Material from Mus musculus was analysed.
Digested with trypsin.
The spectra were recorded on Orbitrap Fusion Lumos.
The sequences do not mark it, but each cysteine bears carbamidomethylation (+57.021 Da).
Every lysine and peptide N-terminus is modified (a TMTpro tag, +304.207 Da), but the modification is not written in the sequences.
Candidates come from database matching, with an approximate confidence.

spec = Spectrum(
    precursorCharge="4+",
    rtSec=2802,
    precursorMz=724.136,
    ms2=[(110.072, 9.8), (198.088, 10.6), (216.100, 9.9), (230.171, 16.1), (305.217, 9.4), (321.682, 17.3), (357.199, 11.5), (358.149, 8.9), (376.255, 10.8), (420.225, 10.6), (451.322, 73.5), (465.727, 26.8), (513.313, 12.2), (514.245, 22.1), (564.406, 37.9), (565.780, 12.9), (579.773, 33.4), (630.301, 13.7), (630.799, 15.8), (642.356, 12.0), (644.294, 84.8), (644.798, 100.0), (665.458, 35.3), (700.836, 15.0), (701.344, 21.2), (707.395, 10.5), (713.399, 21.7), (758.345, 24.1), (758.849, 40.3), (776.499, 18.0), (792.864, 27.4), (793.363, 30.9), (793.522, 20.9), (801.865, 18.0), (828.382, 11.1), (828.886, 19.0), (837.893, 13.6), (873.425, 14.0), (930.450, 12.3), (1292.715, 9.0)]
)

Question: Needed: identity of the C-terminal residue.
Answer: Lysine (K)

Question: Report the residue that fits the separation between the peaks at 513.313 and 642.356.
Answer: The gap is 129.043, which matches glutamate (E), residue mass 129.043.

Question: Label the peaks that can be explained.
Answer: 451.322 y1 +K | 564.406 y2 +L | 665.458 y3 +T | 793.522 y4 +Q | 376.255 b1 +A | 513.313 b2 +H | 642.356 b3 +E | 321.682 b3++ | 713.399 b4 +A | 357.199 b4++ | 873.425 b5 +C | 930.450 b6 +G | 465.727 b6++ | 514.245 b7++ +P | 579.773 b8++ +M | 644.294 b9++ +E | 700.836 b10++ +I | 758.345 b11++ +D | 801.865 b12++ +S | 776.499 y4-NH3 | 792.864 b12-H2O++ | 828.382 b13-H2O++ | 198.088 NT-H2O internal | 216.100 NT internal | 110.072 immonium H | 305.217 tag ion | 644.798 b9++ isotope | 758.849 b11++ isotope | 793.363 b12-H2O++ isotope | 828.886 b13-H2O++ isotope

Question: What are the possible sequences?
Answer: AHEACGPMEIDSALNTVQTLK (0.99)

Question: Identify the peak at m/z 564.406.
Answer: m/z 564.406 is assigned as y2, that is, the last 2 residues (LK), charge 1+.